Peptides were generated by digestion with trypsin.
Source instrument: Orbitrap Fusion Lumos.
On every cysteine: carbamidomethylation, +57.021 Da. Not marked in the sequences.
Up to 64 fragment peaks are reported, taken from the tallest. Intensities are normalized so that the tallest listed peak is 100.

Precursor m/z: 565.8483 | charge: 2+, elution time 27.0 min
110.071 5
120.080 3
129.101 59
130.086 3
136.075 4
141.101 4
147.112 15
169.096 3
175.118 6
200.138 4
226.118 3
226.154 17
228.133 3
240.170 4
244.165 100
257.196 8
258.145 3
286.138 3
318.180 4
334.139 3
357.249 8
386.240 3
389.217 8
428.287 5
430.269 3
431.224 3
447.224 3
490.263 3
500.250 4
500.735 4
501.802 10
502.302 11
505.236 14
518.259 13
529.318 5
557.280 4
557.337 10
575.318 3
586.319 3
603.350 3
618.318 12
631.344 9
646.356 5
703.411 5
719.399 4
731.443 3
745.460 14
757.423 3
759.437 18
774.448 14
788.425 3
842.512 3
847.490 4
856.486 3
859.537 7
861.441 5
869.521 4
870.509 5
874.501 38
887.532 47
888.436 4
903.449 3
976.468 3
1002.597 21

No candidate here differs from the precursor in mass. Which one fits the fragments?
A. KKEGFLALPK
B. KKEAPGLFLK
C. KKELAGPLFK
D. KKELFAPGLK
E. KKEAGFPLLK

A; KKEGFLALPK. Compare the matched b and y ions: 13 for A, 7 for B, 7 for C, 7 for D and 7 for E.

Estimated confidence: 0.99
Ions assigned: 120.080 (immonium F) | 129.101 (y1-18) | 130.086 (y1-17) | 147.112 (y1) | 226.154 (y2-18) | 240.170 (b2-17) | 244.165 (y2) | 257.196 (b2) | 258.145 (internal KE) | 318.180 (internal GFL) | 334.139 (internal EGF) | 357.249 (y3) | 386.240 (b3) | 389.217 (internal GFLA) | 428.287 (y4) | 447.224 (internal EGFL) | 501.802 (y9^2) | 502.302 (y9^2+i) | 557.337 (parent-17^2) | 703.411 (b6) | 745.460 (y7) | 757.423 (b7-17) | 774.448 (b7) | 856.486 (y8-18) | 859.537 (a8) | 869.521 (b8-18) | 870.509 (b8-17) | 874.501 (y8) | 887.532 (b8) | 1002.597 (y9)